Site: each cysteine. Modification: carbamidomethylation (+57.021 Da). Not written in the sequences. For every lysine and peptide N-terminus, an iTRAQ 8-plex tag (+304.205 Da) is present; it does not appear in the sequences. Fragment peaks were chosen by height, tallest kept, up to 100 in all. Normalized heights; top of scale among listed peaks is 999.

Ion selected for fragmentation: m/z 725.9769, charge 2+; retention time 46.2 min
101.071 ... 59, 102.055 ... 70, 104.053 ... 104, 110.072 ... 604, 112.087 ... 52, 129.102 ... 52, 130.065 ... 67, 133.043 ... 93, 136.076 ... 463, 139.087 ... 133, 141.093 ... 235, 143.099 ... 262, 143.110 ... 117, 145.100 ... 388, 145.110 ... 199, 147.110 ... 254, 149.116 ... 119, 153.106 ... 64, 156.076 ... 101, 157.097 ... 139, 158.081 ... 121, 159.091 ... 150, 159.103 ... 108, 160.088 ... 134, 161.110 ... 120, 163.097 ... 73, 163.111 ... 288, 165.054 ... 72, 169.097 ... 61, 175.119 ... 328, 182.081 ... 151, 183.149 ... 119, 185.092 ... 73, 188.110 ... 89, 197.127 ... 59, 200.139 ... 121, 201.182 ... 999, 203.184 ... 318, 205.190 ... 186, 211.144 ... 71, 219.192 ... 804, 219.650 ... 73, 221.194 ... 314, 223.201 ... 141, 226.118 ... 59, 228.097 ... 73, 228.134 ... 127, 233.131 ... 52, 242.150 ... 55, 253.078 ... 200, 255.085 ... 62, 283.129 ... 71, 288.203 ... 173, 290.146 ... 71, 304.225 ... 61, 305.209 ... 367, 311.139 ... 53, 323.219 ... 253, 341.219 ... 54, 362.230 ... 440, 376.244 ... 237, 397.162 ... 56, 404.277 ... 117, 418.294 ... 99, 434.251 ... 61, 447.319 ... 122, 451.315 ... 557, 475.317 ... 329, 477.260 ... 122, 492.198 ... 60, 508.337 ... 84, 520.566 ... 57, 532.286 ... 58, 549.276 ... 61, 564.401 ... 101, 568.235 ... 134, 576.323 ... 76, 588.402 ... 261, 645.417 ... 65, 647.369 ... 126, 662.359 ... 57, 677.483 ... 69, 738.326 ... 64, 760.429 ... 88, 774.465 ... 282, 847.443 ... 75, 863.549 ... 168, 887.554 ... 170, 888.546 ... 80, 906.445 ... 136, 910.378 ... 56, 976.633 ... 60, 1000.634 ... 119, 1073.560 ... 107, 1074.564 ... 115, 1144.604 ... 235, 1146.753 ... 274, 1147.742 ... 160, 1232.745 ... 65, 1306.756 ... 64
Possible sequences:
  GLIGEIIK (confidence 99%)
Molecular formula: C53[13C]14H119N15[15N]2O17 | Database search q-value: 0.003
Peak assignments: {"immonium E": 102.055, "b1": 362.230, "a2": 447.319, "y1": 451.315, "b2": 475.317, "y2": 564.401, "b3": 588.402, "b4": 645.417, "y3": 677.483, "b5": 774.465, "y5": 863.549, "b6": 887.554, "y6": 976.633, "b7": 1000.634}

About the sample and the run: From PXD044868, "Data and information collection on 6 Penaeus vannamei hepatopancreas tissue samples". This one is from Penaeus vannamei. Experimental condition: material: hepatopancreas; treatment: white spot syndrome virus infection; time: 12 h post infection. The protein sample was treated with trypsin for digestion. The instrument was Q Exactive HF.